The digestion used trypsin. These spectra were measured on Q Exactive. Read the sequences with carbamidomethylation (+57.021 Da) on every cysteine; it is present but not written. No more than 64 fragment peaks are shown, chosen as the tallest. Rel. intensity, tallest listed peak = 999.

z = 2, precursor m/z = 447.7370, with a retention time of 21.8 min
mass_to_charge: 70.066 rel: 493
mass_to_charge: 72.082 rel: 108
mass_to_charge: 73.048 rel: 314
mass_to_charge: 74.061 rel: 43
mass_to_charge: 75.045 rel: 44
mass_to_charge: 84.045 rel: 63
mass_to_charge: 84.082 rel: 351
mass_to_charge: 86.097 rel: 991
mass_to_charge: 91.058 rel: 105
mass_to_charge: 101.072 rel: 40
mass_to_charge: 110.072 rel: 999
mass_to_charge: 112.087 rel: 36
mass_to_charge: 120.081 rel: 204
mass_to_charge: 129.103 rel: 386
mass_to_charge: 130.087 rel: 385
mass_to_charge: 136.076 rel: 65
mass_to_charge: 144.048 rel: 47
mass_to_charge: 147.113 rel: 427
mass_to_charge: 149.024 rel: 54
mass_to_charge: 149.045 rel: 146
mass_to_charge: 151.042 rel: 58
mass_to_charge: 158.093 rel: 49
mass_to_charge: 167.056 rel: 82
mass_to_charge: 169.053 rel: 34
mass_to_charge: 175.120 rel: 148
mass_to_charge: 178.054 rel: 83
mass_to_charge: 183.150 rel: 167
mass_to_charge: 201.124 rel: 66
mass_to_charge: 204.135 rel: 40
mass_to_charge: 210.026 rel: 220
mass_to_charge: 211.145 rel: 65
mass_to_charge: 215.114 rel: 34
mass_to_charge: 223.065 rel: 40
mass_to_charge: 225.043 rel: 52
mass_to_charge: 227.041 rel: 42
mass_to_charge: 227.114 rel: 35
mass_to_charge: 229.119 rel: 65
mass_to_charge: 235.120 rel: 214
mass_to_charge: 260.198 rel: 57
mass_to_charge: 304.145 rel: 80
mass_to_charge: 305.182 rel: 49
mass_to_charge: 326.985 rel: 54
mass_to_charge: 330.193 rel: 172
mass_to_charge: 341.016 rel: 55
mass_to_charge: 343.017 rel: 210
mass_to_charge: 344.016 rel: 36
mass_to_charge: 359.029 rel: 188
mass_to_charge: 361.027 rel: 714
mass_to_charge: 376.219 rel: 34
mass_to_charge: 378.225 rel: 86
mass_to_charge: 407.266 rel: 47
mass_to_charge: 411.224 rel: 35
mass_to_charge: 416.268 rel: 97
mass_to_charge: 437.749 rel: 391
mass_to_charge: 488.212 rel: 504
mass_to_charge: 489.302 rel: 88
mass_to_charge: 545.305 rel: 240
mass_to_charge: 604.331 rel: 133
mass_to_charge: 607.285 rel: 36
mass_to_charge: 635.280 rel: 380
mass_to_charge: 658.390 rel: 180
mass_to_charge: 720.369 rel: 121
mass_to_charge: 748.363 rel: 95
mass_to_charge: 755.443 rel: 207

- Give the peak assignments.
  y1 at 147.113; y2 at 260.198; y3 at 407.266; b4 at 488.212; b5 at 635.280; b6 at 748.363; y1-H2O at 129.103; y1-NH3 at 130.087; b2-NH3 at 227.114; a5 at 607.285; a6 at 720.369; E-H2O immonium at 84.045; K-NH3 immonium at 84.082; L/I immonium at 86.097; R-NH3 immonium at 112.087; F immonium at 120.081

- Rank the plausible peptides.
  SREDFLK - 0.95

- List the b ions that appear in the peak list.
  b4, b5 and b6.

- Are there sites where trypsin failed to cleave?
  1 missed, following R2.